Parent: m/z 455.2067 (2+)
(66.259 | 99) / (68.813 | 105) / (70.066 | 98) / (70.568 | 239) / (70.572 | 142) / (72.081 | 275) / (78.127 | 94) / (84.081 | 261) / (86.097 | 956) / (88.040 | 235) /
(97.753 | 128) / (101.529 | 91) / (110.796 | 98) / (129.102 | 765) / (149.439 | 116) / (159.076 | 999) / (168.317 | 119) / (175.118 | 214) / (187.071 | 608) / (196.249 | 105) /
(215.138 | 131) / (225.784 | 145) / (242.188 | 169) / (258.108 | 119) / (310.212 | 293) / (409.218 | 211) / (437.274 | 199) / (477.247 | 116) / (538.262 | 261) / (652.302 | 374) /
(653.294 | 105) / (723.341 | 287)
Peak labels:
mz,ion
175.118,y(1) +R
409.218,y(3) +YA
538.262,y(4) +E
652.302,y(5) +N
723.341,y(6) +A
187.071,b(2) +DA
258.108,b(3) +A
88.040,a(1)
159.076,a(2)
Best match: DAANEYAR - confident, 99%
Molecular formula: C37H56N12O15
Theoretical neutral mass: 908.3988 Da
Mass error: +0.0 ppm
Intensity explained: 41%
Protein's organism: Flavobacterium johnsoniae
Residues the ladder does not order: D1-A2, Y6-A7

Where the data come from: Organism(s): Flavobacterium johnsoniae. Sample conditions: strain: CJ1827 (streptomycin-resistant derivative of ATCC 17061); material: cell lysate; medium: Casitone Yeast Extract (CYE); extract: anti-GFP co-immunoprecipitation after DSSO cross-linking. The protease here was trypsin. The mass spectrometer was Q Exactive Plus. The peak lists were processed by MaxQuant, which moves fragments of known charge to their 1+ m/z.